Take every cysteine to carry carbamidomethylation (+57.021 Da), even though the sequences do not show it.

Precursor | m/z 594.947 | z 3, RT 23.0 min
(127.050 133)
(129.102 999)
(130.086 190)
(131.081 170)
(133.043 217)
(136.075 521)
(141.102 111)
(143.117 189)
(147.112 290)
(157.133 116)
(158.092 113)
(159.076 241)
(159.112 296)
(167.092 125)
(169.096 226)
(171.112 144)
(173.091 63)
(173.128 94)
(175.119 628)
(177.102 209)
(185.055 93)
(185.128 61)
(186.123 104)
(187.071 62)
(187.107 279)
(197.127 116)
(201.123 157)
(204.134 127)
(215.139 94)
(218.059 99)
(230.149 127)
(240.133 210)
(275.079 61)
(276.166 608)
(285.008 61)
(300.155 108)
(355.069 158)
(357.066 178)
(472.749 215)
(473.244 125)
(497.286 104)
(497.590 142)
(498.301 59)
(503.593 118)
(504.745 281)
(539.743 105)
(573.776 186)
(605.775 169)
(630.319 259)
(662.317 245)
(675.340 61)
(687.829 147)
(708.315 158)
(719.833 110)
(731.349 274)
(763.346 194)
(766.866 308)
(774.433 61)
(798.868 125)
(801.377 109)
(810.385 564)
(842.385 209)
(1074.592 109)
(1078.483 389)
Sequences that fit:
1. VSASDISDAM(+15.99)STEAARR - secure
Modified residues: oxidation on M10 | Formula: C69H119N23O30S | Theoretical neutral mass: 1781.8214 Da | Share of listed intensity explained: 41% | Backbone bonds with an ion: 8 of 16 | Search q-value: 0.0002 | Organism: Phaeodactylum tricornutum | Neutral mass: 1781.819 Da | Order not fixed by the main ion series: S7-D8, A9-R16
Fragment matches: y1 175.12, y9++ 504.75, y11++ 605.78, y12++ 662.32, y13++ 719.83, y14++ 763.35, y15++ 798.87, y16++ 842.39, b2 187.11, y1-NH3 158.09, y9-CH4SO++ 472.75, y11-CH4SO++ 573.78, y12-CH4SO++ 630.32, y13-CH4SO++ 687.83, y14-CH4SO++ 731.35, y15-CH4SO++ 766.87, y16-CH4SO++ 810.39, b2-H2O 169.10, b3-H2O 240.13, a2 159.11, a3 230.15

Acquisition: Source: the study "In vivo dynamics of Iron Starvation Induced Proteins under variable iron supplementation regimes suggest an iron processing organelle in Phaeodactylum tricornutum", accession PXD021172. Sample origin: Phaeodactylum tricornutum. Sample conditions: material: cells. The sample was digested using trypsin. Source instrument: Q Exactive Plus.